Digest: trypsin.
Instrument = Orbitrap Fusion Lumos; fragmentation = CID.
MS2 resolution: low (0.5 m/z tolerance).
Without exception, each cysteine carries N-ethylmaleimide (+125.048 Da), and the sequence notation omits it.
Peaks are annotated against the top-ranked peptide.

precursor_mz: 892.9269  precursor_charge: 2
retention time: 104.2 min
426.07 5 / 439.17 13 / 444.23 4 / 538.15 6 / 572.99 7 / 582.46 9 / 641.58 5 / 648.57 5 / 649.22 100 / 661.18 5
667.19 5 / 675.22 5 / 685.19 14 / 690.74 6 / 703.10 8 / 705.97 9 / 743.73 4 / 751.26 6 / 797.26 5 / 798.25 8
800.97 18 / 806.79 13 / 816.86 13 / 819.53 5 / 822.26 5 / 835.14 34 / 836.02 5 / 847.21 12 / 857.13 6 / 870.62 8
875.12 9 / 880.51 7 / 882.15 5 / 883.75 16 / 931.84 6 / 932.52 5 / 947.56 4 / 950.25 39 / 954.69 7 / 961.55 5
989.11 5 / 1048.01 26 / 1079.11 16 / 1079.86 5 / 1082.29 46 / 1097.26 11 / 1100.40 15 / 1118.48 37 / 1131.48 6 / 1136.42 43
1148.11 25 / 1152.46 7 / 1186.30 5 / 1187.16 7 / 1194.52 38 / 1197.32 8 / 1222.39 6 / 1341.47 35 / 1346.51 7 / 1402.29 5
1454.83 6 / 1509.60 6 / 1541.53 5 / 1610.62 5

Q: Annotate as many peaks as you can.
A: 426.07 = b5-H2O, 439.17 = y3, 444.23 = b5, 649.22 = y5, 705.97 = b7, 806.79 = y13^2, 835.14 = y6 or b8, 883.75 = precursor-H2O^2, 950.25 = y7 or b9, 1079.11 = y8, 1118.48 = b10-H2O, 1136.42 = b10, 1194.52 = y9, 1341.47 = y10, 1346.51 = b12, 1509.60 = b13, 1541.53 = y12, 1610.62 = b14

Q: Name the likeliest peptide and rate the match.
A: {"TAASLFDEDWPIYTR": "very high"}